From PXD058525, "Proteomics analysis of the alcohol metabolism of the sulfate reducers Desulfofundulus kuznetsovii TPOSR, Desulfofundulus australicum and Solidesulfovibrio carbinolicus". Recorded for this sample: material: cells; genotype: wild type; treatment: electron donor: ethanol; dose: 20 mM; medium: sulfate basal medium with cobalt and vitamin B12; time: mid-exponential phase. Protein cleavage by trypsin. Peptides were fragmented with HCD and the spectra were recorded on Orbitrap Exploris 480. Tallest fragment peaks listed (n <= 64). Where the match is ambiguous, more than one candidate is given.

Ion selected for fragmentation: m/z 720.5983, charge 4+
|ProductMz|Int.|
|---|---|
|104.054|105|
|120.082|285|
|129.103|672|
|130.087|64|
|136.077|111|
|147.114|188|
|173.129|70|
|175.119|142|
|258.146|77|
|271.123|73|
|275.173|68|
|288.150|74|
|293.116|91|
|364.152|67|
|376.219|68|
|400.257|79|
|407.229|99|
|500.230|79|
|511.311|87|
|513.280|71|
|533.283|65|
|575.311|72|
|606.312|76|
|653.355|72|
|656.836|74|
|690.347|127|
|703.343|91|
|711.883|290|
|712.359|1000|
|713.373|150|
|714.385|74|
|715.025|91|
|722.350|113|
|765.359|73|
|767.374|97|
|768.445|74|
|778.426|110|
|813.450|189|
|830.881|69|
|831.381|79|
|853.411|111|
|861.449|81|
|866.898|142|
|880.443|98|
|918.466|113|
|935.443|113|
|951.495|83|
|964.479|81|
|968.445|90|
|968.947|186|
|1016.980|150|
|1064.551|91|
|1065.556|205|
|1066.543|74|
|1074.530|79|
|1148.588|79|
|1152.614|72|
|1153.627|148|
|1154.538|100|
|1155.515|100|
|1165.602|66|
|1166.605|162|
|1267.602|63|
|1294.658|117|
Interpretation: RMEGHNVLHPMGWDAFGMPAENAAIK
Certainty: highly likely
Error: +6.1 ppm
Share of listed intensity explained: 29%
Bond coverage: 7 of 25
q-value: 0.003
From protein: Leucine--tRNA ligase (leuS, A0A4P6HP58)
Location: 66-91
Neutral mass: 2878.364 Da
Labelled peaks: 147.114 is y1 | 813.450 is y8 | 407.229 is y8(2+) | 1148.588 is y11 | 288.150 is b2 | 1074.530 is b9 | 830.881 is b14(2+) | 968.445 is b17(2+) | 129.103 is y1-18 | 130.087 is y1-17 | 271.123 is b2-17 | 104.054 is immonium M | 120.082 is immonium F | 831.381 is b14(2+) 13C | 968.947 is b17(2+) 13C